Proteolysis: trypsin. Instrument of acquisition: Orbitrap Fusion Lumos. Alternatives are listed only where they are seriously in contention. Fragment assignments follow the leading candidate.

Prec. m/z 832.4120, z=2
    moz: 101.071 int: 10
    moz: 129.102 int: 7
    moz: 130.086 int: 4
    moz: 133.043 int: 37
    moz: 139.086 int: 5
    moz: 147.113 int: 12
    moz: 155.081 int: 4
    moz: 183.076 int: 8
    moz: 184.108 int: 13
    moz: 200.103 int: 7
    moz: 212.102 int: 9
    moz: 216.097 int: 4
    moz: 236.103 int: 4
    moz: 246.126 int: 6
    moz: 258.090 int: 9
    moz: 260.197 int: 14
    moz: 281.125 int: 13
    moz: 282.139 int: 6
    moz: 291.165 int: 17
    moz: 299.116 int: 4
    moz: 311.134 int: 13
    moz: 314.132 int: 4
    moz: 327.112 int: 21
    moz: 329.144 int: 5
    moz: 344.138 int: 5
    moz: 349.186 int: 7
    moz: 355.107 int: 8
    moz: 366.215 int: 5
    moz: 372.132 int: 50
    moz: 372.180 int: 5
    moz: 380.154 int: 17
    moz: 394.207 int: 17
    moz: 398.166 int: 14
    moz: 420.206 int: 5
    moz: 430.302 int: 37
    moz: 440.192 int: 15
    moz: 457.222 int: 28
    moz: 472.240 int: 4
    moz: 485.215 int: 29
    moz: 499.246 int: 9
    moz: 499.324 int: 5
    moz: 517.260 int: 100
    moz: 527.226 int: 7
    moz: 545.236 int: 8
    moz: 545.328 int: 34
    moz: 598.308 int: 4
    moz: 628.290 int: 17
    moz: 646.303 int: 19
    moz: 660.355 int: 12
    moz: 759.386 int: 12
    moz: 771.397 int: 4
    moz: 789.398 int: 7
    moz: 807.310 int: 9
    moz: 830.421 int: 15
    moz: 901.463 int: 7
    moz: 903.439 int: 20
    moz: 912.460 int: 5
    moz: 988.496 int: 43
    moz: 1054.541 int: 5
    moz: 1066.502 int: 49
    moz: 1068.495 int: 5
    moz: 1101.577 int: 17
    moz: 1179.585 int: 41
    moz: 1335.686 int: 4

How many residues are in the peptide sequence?
It contains 16 residues.

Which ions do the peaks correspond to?
517.260,y5
988.496,y10
646.303,y6
1101.577,y11
628.290,y6-H2O
291.165,y3
830.421,y8
398.166,b4-H2O
311.134,b3-H2O
147.113,y1
759.386,y7
101.071,immonium Q
499.246,y5-H2O
545.236,b5-H2O
183.076,b2-H2O
901.463,y9
129.102,y1-H2O
420.206,y4
329.144,b3
130.086,y1-NH3
314.132,internal PES
1335.686,y13

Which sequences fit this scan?
EAQSFISAAIEPESGK (99%)

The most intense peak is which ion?
m/z 517.260 corresponds to y5, i.e. the last 5 residues (PESGK), charge 1+.

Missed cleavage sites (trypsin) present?
Missed sites: 0.